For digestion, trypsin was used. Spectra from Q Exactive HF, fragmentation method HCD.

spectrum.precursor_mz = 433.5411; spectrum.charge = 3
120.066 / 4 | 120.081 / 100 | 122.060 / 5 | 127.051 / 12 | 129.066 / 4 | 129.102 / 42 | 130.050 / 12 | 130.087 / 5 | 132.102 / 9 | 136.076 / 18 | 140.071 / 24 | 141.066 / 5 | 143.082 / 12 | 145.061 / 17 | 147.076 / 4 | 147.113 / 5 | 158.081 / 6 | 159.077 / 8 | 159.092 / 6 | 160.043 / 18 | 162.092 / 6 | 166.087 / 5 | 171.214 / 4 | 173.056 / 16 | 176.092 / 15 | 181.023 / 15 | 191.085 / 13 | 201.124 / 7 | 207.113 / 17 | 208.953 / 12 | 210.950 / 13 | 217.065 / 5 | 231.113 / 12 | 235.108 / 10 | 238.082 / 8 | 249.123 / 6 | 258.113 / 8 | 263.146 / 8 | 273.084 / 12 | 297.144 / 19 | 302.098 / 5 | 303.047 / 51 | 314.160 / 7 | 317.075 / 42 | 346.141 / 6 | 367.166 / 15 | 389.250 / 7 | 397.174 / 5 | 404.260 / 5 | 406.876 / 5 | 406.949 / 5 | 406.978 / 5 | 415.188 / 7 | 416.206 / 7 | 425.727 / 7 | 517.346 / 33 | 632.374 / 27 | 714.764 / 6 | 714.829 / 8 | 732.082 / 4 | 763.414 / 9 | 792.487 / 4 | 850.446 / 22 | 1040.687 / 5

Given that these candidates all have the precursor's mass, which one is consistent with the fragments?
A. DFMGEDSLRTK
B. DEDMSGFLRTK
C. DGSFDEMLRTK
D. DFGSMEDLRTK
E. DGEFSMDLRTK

DGEFSMDLRTK, choice E.

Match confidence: confident, 99%
Identified fragments: immonium F 120.081, y1-H2O 129.102, y1-NH3 130.087, a2 145.061, y1 147.113, b2 173.056, b3 302.098, y3 404.260, y7++ 425.727, y4 517.346, y5 632.374, y6 763.414, y7 850.446